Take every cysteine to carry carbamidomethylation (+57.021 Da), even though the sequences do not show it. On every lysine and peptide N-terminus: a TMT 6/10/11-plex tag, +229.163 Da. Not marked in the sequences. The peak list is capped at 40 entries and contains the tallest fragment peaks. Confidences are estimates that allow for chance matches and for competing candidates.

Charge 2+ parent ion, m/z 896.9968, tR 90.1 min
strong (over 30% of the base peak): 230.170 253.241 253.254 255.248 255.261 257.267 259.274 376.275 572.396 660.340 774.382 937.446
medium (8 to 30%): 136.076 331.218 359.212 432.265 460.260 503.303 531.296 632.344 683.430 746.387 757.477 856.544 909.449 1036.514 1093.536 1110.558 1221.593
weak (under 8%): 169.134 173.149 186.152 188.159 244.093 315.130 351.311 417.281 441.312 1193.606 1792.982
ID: ETAENYVGQPVK (almost certain, 99%)
Elemental formula: C74[13C]8H131N17[15N]2O25 | Calculated monoisotopic mass: 1791.9773 Da | Error: +1.0 ppm | Bond coverage: 10 of 11 | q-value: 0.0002 | Protein match: Molecular chaperone DnaK (MGAL_10B029984, A0A8B6FW92) | Position in protein: 174-185 | Neutral mass: 1791.979 Da | Order taken from the database: P10-V11
Annotation: 572.40: y3, 230.17: intact tag, 774.38: b5, 376.28: y1, 937.45: b6, 660.34: b4, 460.26: b2, 359.21: b1, 909.45: a6, 531.30: b3, 757.48: y5, 1093.54: b8, 331.22: a1, 1036.51: b7, 632.34: a4, 1221.59: b9, 503.30: a3, 746.39: a5, 136.08: immonium Y, 856.54: y6, 683.43: y4-NH3, 432.27: a2, 1193.61: a9, 1792.98: precursor, 315.13: internal AEN, 244.09: internal EN

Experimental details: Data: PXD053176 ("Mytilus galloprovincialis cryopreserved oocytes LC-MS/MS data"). The sample under study is from Mytilus galloprovincialis. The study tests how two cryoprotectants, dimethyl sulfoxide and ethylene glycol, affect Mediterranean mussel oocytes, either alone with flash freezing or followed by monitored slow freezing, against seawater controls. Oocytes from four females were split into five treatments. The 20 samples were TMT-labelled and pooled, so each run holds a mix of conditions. Sample conditions: material: oocytes; multiplexed conditions: seawater control, DMSO 1.5 M, ethylene glycol 1.5 M, each cryoprotectant with flash freezing or monitored slow freezing; fraction: 3. The peptides come from proteins digested with trypsin. Mass spectrometer: LTQ Orbitrap Elite.